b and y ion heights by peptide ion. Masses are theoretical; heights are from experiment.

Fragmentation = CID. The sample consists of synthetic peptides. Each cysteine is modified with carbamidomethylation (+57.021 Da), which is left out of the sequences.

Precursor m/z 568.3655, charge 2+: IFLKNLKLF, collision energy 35
166.086 6 y1
261.160 24 b2
279.170 19 y2
374.244 4 b3
381.747 3 y6(2+)
407.265 8 y3
429.284 15 b7(2+)
438.289 15 y7(2+)
485.826 100 b8(2+)
502.339 6 b4
511.823 23 y8(2+)
520.349 3 y4
616.382 5 b5
634.392 13 y5
729.466 18 b6
762.487 13 y6
857.561 41 b7
875.571 29 y7
970.645 11 b8
1022.640 4 y8

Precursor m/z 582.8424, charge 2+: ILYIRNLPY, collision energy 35
227.175 13 b2
279.134 77 y2
390.239 7 b3
392.218 2 y3
443.779 5 b7(2+)
469.758 23 y7(2+)
492.305 13 b8(2+)
503.323 4 b4
506.261 2 y4
526.300 5 y8(2+)
659.424 4 b5
662.362 11 y5
773.467 4 b6
775.446 11 y6
886.551 100 b7
938.509 41 y7
1051.594 2 y8

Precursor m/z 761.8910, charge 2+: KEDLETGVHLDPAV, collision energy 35
258.145 1 b2
286.176 28 y3
373.172 4 b3
401.203 8 y4
486.256 2 b4
505.251 3 b9(2+)
514.287 1 y5
561.793 3 b10(2+)
615.298 7 b5
619.307 37 b11(2+)
633.322 2 y12(2+)
651.346 24 y6
667.833 5 b12(2+)
697.844 3 y13(2+)
703.352 48 b13(2+)
716.346 5 b6
750.414 3 y7
807.436 7 y8
872.436 25 b8
908.484 13 y9
1009.495 12 b9
1037.526 5 y10
1122.579 21 b10
1150.610 7 y11
1237.606 100 b11
1265.637 5 y12
1394.680 6 y13

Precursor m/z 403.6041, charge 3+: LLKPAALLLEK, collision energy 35
147.113 3 y1
195.123 2 y3(2+)
227.175 19 b2
251.665 25 y4(2+)
262.184 3 b5(2+)
276.155 7 y2
297.702 18 b6(2+)
308.207 27 y5(2+)
343.726 4 y6(2+)
354.244 47 b7(2+)
355.270 3 b3
389.239 81 y3
410.786 9 b8(2+)
427.771 3 y8(2+)
467.328 7 b9(2+)
491.818 100 y9(2+)
502.324 81 y4
523.360 6 b5
531.850 2 b10(2+)
548.360 50 y10(2+)
594.397 48 b6
615.408 16 y5
686.445 2 y6
707.481 38 b7
820.565 3 b8
854.535 7 y8

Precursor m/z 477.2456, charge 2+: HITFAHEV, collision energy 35
247.129 2 y2
251.150 25 b2
352.198 1 b3
354.185 29 b6(2+)
384.188 6 y3
418.706 100 b7(2+)
455.225 5 y4
570.303 9 b5
602.293 3 y5
703.341 48 y6
707.362 13 b6
816.425 9 y7
836.405 2 b7

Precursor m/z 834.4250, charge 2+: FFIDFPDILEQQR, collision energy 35
295.144 9 b2
303.178 2 y2
408.228 2 b3
431.236 7 y3
499.767 3 y8(2+)
523.255 13 b4
560.279 17 y4
573.301 7 y9(2+)
630.815 2 y10(2+)
670.324 31 b5
673.363 22 y5
687.357 11 y11(2+)
760.891 1 y12(2+)
767.376 7 b6
786.447 5 y6
882.403 3 b7
901.474 3 y7
995.487 12 b8
998.527 100 y8
1108.571 11 b9
1145.595 28 y9
1237.614 7 b10
1260.622 22 y10
1365.672 3 b11
1373.706 10 y11
1493.731 3 b12

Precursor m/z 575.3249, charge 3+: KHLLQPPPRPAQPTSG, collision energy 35
361.172 15 y4
455.741 2 y9(2+)
534.327 4 b9(2+)
552.793 4 y11(2+)
618.372 4 b11(2+)
620.388 2 b5
682.401 100 b12(2+)
781.452 71 b14(2+)
798.436 1 y15(2+)

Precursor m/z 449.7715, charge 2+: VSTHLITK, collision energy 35
147.113 15 y1
187.108 13 b2
237.668 2 y4(2+)
248.160 18 y2
269.653 10 b5(2+)
306.197 11 y5(2+)
326.195 28 b6(2+)
356.721 95 y6(2+)
361.245 23 y3
376.719 7 b7(2+)
400.237 100 y7(2+)
425.214 11 b4
474.329 20 y4
538.298 16 b5
611.388 33 y5
651.382 18 b6
712.435 59 y6
752.430 16 b7
799.467 28 y7

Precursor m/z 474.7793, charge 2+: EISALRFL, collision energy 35
243.134 12 b2
279.170 24 y2
353.716 30 y6(2+)
401.203 3 b4
409.232 3 b7(2+)
435.271 100 y3
514.287 2 b5
548.355 50 y4
619.393 11 y5
670.388 5 b6
706.425 46 y6
817.457 4 b7

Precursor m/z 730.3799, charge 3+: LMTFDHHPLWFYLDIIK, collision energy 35
245.132 4 b2
260.197 2 y2
346.180 3 b3
373.281 6 y3
441.700 2 b7(2+)
456.265 2 y7(2+)
488.308 5 y4
490.226 3 b8(2+)
546.768 20 b9(2+)
549.305 3 y8(2+)
601.392 8 y5
605.847 1 y9(2+)
608.275 6 b5
639.808 13 b10(2+)
654.374 28 y10(2+)
713.342 35 b11(2+)
722.903 8 y11(2+)
745.334 5 b6
764.455 15 y6
791.432 20 y12(2+)
794.874 6 b12(2+)
848.946 9 y13(2+)
851.416 5 b13(2+)
882.393 19 b7
908.929 31 b14(2+)
911.524 25 y7
922.480 18 y14(2+)
965.471 17 b15(2+)
973.004 100 y15(2+)
979.445 1 b8
1022.013 7 b16(2+)
1038.524 11 y16(2+)
1092.530 3 b9
1097.603 26 y8
1210.687 2 y9
1278.609 2 b10
1307.740 8 y10
1444.799 2 y11